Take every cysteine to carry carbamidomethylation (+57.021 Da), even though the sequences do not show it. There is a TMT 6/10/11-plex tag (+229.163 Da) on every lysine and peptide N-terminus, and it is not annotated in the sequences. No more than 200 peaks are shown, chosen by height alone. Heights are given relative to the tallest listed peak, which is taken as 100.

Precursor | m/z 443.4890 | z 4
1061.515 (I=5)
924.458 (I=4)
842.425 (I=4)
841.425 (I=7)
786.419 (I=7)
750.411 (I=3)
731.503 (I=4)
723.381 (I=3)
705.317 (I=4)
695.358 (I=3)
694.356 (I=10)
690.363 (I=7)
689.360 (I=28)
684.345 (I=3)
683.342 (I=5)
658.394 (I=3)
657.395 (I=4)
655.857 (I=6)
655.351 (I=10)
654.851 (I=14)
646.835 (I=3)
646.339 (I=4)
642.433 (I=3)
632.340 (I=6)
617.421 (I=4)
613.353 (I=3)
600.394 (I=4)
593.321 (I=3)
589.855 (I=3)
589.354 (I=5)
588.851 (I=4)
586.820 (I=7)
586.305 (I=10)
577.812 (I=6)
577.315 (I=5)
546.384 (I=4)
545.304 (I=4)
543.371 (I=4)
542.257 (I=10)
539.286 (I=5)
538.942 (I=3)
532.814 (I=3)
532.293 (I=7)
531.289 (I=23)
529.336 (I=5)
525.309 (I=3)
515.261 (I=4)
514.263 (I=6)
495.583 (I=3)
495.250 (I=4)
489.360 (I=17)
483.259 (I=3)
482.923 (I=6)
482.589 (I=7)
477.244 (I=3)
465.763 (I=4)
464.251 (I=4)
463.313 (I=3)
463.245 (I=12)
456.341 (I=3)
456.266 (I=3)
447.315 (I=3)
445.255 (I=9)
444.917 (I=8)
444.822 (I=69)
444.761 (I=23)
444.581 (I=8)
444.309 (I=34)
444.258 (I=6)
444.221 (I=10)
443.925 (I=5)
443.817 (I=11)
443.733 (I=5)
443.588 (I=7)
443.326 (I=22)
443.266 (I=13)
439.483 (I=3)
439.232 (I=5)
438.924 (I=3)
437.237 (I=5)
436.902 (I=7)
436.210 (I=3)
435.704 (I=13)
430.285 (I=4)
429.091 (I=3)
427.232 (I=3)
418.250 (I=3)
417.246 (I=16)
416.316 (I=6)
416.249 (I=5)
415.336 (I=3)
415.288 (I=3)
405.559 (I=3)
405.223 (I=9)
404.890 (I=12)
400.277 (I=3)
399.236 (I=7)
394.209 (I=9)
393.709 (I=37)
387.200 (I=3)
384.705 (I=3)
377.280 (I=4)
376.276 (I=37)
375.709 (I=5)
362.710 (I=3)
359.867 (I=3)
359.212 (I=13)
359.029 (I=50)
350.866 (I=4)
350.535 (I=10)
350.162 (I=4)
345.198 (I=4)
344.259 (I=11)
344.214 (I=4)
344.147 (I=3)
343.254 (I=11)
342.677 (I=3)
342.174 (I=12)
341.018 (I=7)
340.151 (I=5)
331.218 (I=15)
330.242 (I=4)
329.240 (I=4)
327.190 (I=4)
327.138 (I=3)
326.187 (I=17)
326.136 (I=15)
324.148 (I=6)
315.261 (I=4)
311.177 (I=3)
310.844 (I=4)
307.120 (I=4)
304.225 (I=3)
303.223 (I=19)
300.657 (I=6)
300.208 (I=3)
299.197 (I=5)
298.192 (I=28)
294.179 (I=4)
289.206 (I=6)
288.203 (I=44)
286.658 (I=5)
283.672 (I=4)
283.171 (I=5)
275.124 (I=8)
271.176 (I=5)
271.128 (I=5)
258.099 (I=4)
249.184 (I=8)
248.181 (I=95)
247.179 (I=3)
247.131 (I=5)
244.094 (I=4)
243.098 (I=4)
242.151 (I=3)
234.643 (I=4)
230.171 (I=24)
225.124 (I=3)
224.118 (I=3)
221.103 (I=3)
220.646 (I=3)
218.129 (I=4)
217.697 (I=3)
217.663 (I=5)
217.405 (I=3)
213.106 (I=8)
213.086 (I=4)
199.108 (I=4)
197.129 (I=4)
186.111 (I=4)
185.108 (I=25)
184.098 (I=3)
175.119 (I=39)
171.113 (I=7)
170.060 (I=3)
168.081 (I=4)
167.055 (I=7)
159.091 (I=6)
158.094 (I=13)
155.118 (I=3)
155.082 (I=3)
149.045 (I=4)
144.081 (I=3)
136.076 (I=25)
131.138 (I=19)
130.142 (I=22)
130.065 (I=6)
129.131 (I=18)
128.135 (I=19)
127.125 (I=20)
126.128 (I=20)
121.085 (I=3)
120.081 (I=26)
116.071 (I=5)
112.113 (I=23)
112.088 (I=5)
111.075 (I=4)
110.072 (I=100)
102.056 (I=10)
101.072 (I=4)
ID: IWYHTFYNELR
How sure: high
Formula: C83[13C]4H120N19[15N]O20
Calculated monoisotopic mass: 1769.9092 Da
Precursor error: +10.0 ppm
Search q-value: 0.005
Source protein: Similar to cytoplasmic beta-actin (Predicted) (Actbl2, A6I5M8)
Organism: Rattus norvegicus
Measured neutral mass: 1769.927 Da
What each peak is:
- 175.12: y(1)
- 288.20: y(2)
- 417.25: y(3)
- 531.29: y(4)
- 694.36: y(5)
- 841.43: y(6)
- 343.25: b(1)
- 529.34: b(2)
- 465.76: b(5)++
- 539.29: b(6)++
- 158.09: y(1)-NH3
- 271.18: y(2)-NH3
- 399.24: y(3)-H2O
- 514.26: y(4)-NH3
- 924.46: y(7)-H2O
- 1061.52: y(8)-H2O
- 315.26: a(1)
- 439.23: precursor-NH3++++
- 102.06: imm. E
- 110.07: imm. H
- 112.09: imm. R-NH3
- 120.08: imm. F
- 136.08: imm. Y
- 159.09: imm. W
- 230.17: tag ion
- 126.13: reporter ion
- 127.13: reporter ion
- 128.14: reporter ion
- 129.13: reporter ion
- 130.14: reporter ion
- 131.14: reporter ion
- 111.08: imm. H M+1
- 121.09: imm. F M+1
- 289.21: y(2) M+1
- 418.25: y(3) M+1
- 439.48: precursor-NH3++++ M+1
- 532.29: y(4) M+1
- 695.36: y(5) M+1
- 842.43: y(6) M+1

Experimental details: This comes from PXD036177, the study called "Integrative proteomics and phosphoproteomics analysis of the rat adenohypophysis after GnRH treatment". The sample material stems from Rattus norvegicus. The digestion used trypsin. Spectra were recorded on Q Exactive HF using HCD fragmentation.